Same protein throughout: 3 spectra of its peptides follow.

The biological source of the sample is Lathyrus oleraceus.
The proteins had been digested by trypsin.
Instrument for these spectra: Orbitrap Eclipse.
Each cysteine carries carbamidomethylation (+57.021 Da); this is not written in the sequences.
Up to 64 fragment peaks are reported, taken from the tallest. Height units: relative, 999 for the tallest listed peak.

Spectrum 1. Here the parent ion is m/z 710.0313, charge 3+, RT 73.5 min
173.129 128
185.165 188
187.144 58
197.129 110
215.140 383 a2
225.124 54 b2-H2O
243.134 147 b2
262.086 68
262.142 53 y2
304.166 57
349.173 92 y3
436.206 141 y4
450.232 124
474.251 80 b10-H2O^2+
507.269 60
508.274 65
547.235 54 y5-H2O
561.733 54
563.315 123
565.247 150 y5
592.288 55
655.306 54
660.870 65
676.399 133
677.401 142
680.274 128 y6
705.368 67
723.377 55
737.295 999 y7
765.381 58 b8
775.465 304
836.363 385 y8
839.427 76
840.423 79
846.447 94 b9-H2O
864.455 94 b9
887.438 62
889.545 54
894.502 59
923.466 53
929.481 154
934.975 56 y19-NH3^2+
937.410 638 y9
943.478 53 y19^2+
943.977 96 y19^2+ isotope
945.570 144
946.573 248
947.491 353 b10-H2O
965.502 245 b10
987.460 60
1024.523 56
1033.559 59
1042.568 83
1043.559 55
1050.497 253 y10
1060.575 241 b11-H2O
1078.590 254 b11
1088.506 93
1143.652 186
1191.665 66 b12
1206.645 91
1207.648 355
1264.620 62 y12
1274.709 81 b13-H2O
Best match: ELLGAGHSVTILTVGDESSDK
Match probability: 99%

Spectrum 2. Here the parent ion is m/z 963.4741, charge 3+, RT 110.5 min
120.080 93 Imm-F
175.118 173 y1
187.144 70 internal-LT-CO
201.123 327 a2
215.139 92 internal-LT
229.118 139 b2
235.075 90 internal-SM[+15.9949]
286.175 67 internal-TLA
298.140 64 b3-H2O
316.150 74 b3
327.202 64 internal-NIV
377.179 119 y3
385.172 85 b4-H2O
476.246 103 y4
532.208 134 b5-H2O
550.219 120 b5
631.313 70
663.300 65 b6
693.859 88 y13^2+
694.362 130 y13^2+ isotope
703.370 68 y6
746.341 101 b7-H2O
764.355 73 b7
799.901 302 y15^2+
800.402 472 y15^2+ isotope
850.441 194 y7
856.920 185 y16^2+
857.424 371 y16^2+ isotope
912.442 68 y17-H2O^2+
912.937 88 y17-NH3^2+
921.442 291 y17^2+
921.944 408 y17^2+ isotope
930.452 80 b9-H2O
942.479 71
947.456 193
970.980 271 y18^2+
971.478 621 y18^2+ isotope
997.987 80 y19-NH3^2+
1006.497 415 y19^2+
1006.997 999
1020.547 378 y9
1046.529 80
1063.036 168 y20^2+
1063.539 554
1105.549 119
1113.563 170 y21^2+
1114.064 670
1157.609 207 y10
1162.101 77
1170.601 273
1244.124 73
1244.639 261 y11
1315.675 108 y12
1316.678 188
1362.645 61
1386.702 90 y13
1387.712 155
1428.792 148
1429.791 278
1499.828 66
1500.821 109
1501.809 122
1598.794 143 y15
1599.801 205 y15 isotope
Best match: DLSSM[+15.9949]LTLAVENPDAASHGIFNIVSDR
Match probability: 99%

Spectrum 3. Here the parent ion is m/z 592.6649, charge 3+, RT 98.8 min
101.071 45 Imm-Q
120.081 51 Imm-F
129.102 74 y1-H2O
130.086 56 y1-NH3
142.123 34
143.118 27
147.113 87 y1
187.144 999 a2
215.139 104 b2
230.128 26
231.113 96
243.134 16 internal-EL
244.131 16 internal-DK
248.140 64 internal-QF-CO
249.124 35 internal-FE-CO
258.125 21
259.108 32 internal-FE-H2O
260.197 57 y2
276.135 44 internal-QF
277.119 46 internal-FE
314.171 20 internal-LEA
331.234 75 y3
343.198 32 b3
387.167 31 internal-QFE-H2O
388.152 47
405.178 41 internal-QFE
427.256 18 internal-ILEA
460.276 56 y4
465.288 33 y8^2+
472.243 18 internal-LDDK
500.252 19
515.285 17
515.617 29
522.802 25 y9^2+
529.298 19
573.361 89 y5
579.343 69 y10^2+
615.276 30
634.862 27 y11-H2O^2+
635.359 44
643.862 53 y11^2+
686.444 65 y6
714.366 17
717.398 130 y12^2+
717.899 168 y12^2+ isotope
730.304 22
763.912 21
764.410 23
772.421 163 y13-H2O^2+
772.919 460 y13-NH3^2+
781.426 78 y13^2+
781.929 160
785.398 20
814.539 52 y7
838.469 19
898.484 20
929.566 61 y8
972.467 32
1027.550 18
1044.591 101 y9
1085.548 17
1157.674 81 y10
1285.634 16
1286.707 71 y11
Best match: TIQFELDDKILEALK
Match probability: 99%

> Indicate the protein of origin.
Chloroplast stem-loop binding protein of 41 kDa a (KIW84_061687, A0A9D4W580, Pisum sativum).

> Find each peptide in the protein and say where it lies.
ELLGAGHSVTILTVGDESSDK (97-117), DLSSMLTLAVENPDAASHGIFNIVSDR (273-299), TIQFELDDKILEALK (382-396).

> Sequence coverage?
16% (63 of 401 residues).